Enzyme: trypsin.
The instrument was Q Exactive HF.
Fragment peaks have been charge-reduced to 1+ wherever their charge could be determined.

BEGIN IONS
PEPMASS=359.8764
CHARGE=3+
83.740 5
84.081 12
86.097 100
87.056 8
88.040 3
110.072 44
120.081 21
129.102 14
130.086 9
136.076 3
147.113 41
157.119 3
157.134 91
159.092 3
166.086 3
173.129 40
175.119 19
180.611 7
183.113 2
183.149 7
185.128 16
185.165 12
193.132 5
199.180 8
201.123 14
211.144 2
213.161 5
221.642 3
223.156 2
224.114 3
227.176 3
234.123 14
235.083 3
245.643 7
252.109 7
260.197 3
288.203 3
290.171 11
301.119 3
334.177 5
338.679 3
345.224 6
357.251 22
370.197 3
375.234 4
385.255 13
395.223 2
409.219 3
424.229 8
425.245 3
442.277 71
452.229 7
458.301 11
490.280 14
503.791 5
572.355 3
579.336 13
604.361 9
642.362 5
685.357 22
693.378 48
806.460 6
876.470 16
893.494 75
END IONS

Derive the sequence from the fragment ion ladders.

The precursor at m/z 359.8764, charge 3+, has a neutral mass of 1076.607 Da.

y ladder from the C-terminus, baseline water + proton = 19.018:
y1 175.119: +156.101 = R
y2 288.203: +113.084 = L/I
y3 345.224: +57.021 = G
y4 442.277: +97.053 = P
y5 579.336: +137.059 = H
y6 693.378: +114.042 = N
y7 806.460: +113.082 = L/I
y8 893.494: +87.034 = S
From: last y ion; to: whole peptide (MH+); difference: 184.12 = a gap that fits A + L/I (order open)

What the steps support is <184.12>SLNHPGLR; they leave the rest open. Each L may be isoleucine.

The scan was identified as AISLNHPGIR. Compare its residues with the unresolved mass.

184.12: AI, 184.121 by calculation
Whole peptide: calculated 1076.609 Da, measured 1076.607.

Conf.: high, 99%
Fragment annotation: 86.097 (immonium L/I), 87.056 (immonium N), 110.072 (immonium H), 157.134 (a2), 173.129 (internal IS-CO), 175.119 (y1), 183.113 (internal IS-H2O), 185.128 (b2), 201.123 (internal IS), 221.642 (y4++), 224.114 (internal NH-CO), 252.109 (internal NH), 288.203 (y2), 290.171 (y5++), 338.679 (y6-NH3++), 345.224 (y3), 395.223 (y7-NH3++), 425.245 (y4-NH3), 442.277 (y4), 503.791 (y9++), 579.336 (y5), 693.378 (y6), 806.460 (y7), 876.470 (y8-NH3), 893.494 (y8)